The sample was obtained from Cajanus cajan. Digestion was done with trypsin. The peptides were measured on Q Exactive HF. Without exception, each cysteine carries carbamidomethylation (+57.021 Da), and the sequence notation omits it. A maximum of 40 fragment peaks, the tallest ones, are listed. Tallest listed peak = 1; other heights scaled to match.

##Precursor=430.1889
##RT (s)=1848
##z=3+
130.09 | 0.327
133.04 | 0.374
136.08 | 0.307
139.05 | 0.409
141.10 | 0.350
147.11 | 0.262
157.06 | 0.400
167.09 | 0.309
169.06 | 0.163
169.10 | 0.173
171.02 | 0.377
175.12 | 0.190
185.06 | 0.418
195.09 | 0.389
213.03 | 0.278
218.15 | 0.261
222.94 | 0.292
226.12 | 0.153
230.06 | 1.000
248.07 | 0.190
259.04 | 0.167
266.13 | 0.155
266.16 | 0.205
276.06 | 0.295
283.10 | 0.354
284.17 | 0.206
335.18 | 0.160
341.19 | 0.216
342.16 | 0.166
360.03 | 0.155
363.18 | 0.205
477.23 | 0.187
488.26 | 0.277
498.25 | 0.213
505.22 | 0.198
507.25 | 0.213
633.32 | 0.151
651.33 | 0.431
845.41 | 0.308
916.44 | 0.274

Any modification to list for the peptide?
No, there is none to report.

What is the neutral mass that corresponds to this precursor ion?
That works out to 1287.545 Da: (m/z − 1.00728) × 3.

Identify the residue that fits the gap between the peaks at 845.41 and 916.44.
The residue mass of alanine (A) is 71.04, which matches the gap of 71.03.

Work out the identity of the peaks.
mz,ion
651.33,y5+
133.04,a1+
130.09,y1-NH3+
845.41,y7+
136.08,Imm-Y
276.06,b2+
488.26,y4+
916.44,y8+
147.11,y1+
341.19,y3+
507.25,y9++
284.17,y2+
266.16,y2-H2O+
363.18,internal-PAGH
505.22,internal-GHYF
248.07,a2+
342.16,internal-FGH
266.13,internal-AGH
226.12,internal-PAG

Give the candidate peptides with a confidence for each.
#1 CDPAGHYFGHK, probability 99%

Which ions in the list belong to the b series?
b2.

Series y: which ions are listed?
y1, y2, y3, y4, y5, y7, y8 and y9.

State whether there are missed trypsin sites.
There are none.

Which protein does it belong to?
Proteasome subunit alpha type (KK1_022574, A0A151TPD2), residues 154 to 164 (not unique: other genes encoding it, 1).